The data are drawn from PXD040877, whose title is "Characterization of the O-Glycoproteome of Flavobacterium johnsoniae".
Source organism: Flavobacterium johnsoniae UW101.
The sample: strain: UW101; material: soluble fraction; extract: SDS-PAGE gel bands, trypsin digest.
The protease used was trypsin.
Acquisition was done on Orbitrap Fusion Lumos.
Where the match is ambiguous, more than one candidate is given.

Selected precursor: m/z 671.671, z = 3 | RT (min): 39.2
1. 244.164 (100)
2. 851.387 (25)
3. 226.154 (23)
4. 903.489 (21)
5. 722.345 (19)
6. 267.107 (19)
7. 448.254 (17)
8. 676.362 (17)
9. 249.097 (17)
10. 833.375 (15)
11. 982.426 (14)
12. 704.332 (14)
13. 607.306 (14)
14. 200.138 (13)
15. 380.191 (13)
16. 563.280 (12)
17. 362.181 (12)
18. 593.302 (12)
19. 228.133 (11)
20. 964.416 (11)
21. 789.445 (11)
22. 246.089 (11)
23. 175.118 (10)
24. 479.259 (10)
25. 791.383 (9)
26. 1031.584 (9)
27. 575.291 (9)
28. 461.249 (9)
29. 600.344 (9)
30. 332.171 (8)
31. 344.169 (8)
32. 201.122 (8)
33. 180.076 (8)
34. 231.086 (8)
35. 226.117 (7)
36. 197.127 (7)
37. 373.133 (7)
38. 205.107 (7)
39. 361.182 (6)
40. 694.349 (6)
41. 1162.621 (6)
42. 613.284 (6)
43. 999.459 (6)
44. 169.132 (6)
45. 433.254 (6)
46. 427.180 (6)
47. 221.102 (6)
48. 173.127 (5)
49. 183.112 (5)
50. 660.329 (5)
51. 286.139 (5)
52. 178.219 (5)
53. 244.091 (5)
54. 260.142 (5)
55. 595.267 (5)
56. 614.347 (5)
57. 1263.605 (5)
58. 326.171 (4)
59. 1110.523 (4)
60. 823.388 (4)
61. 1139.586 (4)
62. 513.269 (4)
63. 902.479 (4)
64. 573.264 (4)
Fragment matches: 244.164 y2, 448.254 y4, 563.280 y5, 676.362 y6, 789.445 y7, 903.489 y8, 1031.584 y9, 1162.621 y10, 180.076 b1, 267.107 b2, 380.191 b3, 479.259 b4, 593.302 b5, 722.345 b6, 851.387 b7, 982.426 b8, 1110.523 b9, 226.154 y2-H2O, 249.097 b2-H2O, 362.181 b3-H2O, 461.249 b4-H2O, 575.291 b5-H2O, 704.332 b6-H2O, 833.375 b7-H2O, 964.416 b8-H2O, 694.349 a6, 823.388 a7, 173.127 internal SL-CO, 183.112 internal SL-H2O, 200.138 internal NI-CO, 201.122 internal SL, 228.133 internal NI, 244.091 internal NE, 260.142 internal MK, 286.139 internal IDG, 373.133 internal NEE
Hits:
1. [Acetyl]-HSLVNEEMKNIIDGFPK, good
Chemical formula: C89H141N23O28S; Explained intensity: 73%; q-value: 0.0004; Protein match: Citrate synthase (Fjoh_0367, A5FN11); Residues: 110-126; Taxon: Flavobacterium johnsoniae